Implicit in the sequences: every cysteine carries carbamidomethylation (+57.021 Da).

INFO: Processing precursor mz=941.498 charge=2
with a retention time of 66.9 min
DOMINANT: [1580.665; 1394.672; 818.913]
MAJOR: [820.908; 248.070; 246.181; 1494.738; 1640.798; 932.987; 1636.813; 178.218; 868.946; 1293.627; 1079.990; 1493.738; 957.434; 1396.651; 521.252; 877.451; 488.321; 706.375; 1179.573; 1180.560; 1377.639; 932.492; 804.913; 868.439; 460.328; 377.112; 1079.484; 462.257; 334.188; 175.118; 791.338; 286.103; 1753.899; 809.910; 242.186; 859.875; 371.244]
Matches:
  KLFVTNGERMPFSEVK (prob. 0.99)
Molecular formula: C85H136N22O24S
Calculated mass: 1880.9819 Da
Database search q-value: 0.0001
Order not shown by the fragments: G7-M10, P11-F12, S13-E14
Matched peaks: 246.181 -> y2, 462.257 -> y4, 706.375 -> y6, 1179.573 -> y10, 1293.627 -> y11, 1394.672 -> y12, 1493.738 -> y13, 1640.798 -> y14, 820.908 -> y14²⁺, 1753.899 -> y15, 877.451 -> y15²⁺, 242.186 -> b2, 488.321 -> b4, 1636.813 -> b14, 818.913 -> b14²⁺, 868.439 -> b15²⁺, 1377.639 -> y12-NH3, 868.946 -> y15-NH3²⁺, 371.244 -> b3-H2O, 809.910 -> b14-H2O²⁺, 460.328 -> a4, 932.492 -> precursor-H2O²⁺, 932.987 -> precursor-NH3²⁺, 1494.738 -> y13 M+1

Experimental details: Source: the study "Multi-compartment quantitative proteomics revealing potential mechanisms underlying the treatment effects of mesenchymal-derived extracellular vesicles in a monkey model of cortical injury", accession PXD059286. The sample was obtained from Macaca mulatta. The protease used was trypsin. For these measurements the instrument was Orbitrap Fusion Lumos and fragmentation was done by HCD.